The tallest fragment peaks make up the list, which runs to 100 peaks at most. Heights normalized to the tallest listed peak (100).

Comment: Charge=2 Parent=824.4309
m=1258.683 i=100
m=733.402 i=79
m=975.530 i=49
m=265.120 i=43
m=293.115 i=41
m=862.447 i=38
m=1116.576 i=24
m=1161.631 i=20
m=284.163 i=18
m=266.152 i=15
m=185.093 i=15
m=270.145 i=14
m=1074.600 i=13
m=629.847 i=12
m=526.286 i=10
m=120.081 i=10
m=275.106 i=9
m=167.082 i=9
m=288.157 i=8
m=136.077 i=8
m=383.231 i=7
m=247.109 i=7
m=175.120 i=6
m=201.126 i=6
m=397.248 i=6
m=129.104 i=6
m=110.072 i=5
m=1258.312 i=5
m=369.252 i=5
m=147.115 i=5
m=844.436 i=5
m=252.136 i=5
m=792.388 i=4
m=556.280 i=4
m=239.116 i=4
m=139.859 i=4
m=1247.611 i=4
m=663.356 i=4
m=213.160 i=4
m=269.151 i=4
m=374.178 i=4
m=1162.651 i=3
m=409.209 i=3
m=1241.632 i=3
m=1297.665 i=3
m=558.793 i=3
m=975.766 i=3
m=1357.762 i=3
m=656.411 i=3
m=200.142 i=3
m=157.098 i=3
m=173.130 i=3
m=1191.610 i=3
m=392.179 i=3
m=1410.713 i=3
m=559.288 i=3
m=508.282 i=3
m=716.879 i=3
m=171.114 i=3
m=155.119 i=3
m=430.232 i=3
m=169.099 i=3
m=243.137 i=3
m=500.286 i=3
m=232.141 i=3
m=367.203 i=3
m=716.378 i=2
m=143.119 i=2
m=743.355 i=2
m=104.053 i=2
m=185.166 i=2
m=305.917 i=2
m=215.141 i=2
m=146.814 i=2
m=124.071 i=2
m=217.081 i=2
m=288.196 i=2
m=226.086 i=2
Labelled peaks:
imm. M	104.05
y1-H2O	129.10
y1	147.12
a2	173.13
b2	201.13
b3-H2O	270.15
b3	288.16
b4-H2O	383.23
y10²⁺	558.79
y6	663.36
y7	792.39
y10	1116.58
y11	1247.61
Top candidate: ISSLMPNLEMASNIK
Posterior probability: 90%
Could also be: none found
Mods: none; Elemental formula: C70H122N18O23S2; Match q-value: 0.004

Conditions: Sample from Saccharomyces cerevisiae. Recorded for this sample: material: mitochondria; genotype: wild type; method: Orbitrap Exploris 480, DDA positive mode. The protein sample was treated with trypsin for digestion. Fragmentation type: HCD.